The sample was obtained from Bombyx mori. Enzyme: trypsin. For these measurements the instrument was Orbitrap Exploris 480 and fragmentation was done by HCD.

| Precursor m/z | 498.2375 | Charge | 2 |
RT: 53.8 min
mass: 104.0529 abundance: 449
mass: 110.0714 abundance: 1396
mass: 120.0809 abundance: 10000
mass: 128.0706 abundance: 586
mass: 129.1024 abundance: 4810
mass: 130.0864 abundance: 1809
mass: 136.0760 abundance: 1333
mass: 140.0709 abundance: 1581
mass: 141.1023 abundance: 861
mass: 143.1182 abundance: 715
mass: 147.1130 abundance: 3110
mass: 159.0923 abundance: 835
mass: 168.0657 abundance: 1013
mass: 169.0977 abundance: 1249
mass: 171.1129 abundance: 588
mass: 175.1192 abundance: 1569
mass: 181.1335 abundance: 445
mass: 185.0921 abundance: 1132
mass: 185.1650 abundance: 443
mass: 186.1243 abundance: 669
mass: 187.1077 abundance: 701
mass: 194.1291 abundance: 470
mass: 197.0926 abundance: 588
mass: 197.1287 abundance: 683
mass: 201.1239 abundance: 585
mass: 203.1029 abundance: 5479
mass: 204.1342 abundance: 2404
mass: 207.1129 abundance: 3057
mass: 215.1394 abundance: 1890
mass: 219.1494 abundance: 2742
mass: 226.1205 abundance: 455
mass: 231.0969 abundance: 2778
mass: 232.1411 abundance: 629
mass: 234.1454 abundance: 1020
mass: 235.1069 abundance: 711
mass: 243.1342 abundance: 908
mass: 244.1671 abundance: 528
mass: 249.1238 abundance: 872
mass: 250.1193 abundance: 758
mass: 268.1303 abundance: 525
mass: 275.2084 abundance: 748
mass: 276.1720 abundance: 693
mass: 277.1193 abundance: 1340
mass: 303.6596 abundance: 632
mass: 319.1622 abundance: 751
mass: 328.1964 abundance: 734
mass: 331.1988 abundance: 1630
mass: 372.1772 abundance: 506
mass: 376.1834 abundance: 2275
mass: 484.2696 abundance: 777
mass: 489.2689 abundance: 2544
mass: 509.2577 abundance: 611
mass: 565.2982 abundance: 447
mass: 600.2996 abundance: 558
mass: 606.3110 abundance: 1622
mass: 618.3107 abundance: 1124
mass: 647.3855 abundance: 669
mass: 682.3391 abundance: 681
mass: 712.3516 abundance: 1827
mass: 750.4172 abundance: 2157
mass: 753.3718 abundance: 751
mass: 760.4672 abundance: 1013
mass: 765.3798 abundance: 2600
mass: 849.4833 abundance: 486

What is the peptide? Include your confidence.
{"TEFEIGDGK": 0.99}

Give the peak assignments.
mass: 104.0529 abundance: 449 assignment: none
mass: 110.0714 abundance: 1396 assignment: none
mass: 120.0809 abundance: 10000 assignment: immonium F
mass: 128.0706 abundance: 586 assignment: none
mass: 129.1024 abundance: 4810 assignment: y_1-H2O
mass: 130.0864 abundance: 1809 assignment: y_1-NH3
mass: 136.0760 abundance: 1333 assignment: none
mass: 140.0709 abundance: 1581 assignment: none
mass: 141.1023 abundance: 861 assignment: none
mass: 143.1182 abundance: 715 assignment: int IG-CO
mass: 147.1130 abundance: 3110 assignment: y_1
mass: 159.0923 abundance: 835 assignment: none
mass: 168.0657 abundance: 1013 assignment: none
mass: 169.0977 abundance: 1249 assignment: none
mass: 171.1129 abundance: 588 assignment: int IG
mass: 175.1192 abundance: 1569 assignment: none
mass: 181.1335 abundance: 445 assignment: none
mass: 185.0921 abundance: 1132 assignment: none
mass: 185.1650 abundance: 443 assignment: none
mass: 186.1243 abundance: 669 assignment: y_2-H2O
mass: 187.1077 abundance: 701 assignment: y_2-NH3
mass: 194.1291 abundance: 470 assignment: none
mass: 197.0926 abundance: 588 assignment: none
mass: 197.1287 abundance: 683 assignment: none
mass: 201.1239 abundance: 585 assignment: none
mass: 203.1029 abundance: 5479 assignment: a_2
mass: 204.1342 abundance: 2404 assignment: y_2
mass: 207.1129 abundance: 3057 assignment: none
mass: 215.1394 abundance: 1890 assignment: int EI-CO
mass: 219.1494 abundance: 2742 assignment: none
mass: 226.1205 abundance: 455 assignment: none
mass: 231.0969 abundance: 2778 assignment: b_2
mass: 232.1411 abundance: 629 assignment: none
mass: 234.1454 abundance: 1020 assignment: none
mass: 235.1069 abundance: 711 assignment: none
mass: 243.1342 abundance: 908 assignment: int EI
mass: 244.1671 abundance: 528 assignment: none
mass: 249.1238 abundance: 872 assignment: int EF-CO
mass: 250.1193 abundance: 758 assignment: none
mass: 268.1303 abundance: 525 assignment: none
mass: 275.2084 abundance: 748 assignment: none
mass: 276.1720 abundance: 693 assignment: none
mass: 277.1193 abundance: 1340 assignment: int EF
mass: 303.6596 abundance: 632 assignment: none
mass: 319.1622 abundance: 751 assignment: y_3
mass: 328.1964 abundance: 734 assignment: none
mass: 331.1988 abundance: 1630 assignment: none
mass: 372.1772 abundance: 506 assignment: none
mass: 376.1834 abundance: 2275 assignment: y_4
mass: 484.2696 abundance: 777 assignment: none
mass: 489.2689 abundance: 2544 assignment: y_5
mass: 509.2577 abundance: 611 assignment: none
mass: 565.2982 abundance: 447 assignment: none
mass: 600.2996 abundance: 558 assignment: y_6-H2O
mass: 606.3110 abundance: 1622 assignment: none
mass: 618.3107 abundance: 1124 assignment: y_6
mass: 647.3855 abundance: 669 assignment: none
mass: 682.3391 abundance: 681 assignment: none
mass: 712.3516 abundance: 1827 assignment: none
mass: 750.4172 abundance: 2157 assignment: none
mass: 753.3718 abundance: 751 assignment: none
mass: 760.4672 abundance: 1013 assignment: none
mass: 765.3798 abundance: 2600 assignment: y_7
mass: 849.4833 abundance: 486 assignment: none